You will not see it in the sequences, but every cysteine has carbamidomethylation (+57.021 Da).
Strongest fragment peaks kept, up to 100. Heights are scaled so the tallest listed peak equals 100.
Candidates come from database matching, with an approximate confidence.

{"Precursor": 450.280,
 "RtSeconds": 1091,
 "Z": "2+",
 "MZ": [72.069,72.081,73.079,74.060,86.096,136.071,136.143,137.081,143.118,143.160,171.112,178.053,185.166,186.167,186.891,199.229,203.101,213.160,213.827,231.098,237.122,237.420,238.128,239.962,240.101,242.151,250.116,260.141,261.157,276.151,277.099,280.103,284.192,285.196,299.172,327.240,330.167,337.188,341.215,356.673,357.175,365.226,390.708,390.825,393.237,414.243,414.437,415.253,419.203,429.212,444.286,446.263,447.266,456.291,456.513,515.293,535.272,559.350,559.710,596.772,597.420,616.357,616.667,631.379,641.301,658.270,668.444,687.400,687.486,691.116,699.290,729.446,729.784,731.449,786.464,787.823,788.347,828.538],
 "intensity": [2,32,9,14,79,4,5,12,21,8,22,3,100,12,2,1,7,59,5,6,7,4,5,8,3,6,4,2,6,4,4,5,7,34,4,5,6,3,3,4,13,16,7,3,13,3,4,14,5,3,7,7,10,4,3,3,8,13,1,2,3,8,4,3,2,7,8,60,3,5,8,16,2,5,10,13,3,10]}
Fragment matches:
ion	m/z
Imm-V	72.081
Imm-L/I	86.096
internal LG-CO	143.118
internal LG	171.112
a2	185.166
a2 isotope	186.167
b2	213.160
internal GAL	242.151
y2	276.151
b4	341.215
y4	446.263
y5	559.350
y7	687.400
y8	786.464
Peptide call: LVGALLGEK [highly likely]
Modified residues: none | Formula: C41H74N10O12 | Bond coverage: 5 of 8 | Protein: A-kinase anchoring protein 4 (AKAP4, F6Y5Z4) | Residues: 422-430 | Precursor neutral mass: 898.545 Da

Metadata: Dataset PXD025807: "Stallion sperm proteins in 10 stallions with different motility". The sample was sourced from Equus caballus. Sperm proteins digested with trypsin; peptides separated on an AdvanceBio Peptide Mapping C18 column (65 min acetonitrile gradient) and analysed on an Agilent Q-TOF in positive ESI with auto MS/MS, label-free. Recorded for this sample: material: spermatozoa; method: reversed-phase UHPLC, positive ESI, Q-TOF, auto MS/MS, label-free. Proteins were cut into peptides with trypsin. Spectra were acquired by CID fragmentation.